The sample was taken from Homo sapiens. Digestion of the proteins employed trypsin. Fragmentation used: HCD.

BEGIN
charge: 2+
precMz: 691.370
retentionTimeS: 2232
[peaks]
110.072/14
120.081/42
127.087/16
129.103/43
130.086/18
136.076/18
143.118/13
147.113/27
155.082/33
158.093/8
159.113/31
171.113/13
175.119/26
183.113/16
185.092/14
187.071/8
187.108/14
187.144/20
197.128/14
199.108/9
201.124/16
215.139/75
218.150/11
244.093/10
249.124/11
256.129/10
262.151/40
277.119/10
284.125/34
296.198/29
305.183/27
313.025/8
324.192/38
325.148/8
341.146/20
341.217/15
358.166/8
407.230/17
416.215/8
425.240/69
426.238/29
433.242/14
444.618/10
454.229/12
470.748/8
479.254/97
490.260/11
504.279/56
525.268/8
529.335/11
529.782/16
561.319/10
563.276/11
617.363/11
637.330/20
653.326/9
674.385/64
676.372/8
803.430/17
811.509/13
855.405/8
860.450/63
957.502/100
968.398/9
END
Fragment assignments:
147.113,y1 +K
218.150,y2 +A
305.183,y3 +S
433.242,y4 +Q
504.279,y5 +A
617.363,y6 +I
674.385,y7 +G
803.430,y8 +E
860.450,y9 +G
957.502,y10 +P
479.254,y10^2
529.782,y11^2 +T
324.192,b3 +[-17.0265]-QVI
425.240,b4 +T
129.103,y1-H2O
130.086,y1-NH3
201.124,y2-NH3
416.215,y4-NH3
407.230,b4-H2O
183.113,a2
296.198,a3
127.087,int. PG-CO
143.118,int. GI-CO
155.082,int. PG
171.113,int. GI
187.071,int. GE
187.144,int. IT-CO
197.128,int. IT-H2O
199.108,int. TP
215.139,int. IT
244.093,int. GEG
256.129,int. TPG
284.125,int. PGE
341.146,int. PGEG
454.229,int. PGEGI
525.268,int. PGEGIA
Sequence: [-17.0265]-QVITPGEGIAQSAK
Confidence: almost certain
Competing matches: none
Calculated mass: 1380.7249 Da
Taxon: Homo sapiens
Stretches of unproven order: Q1-I3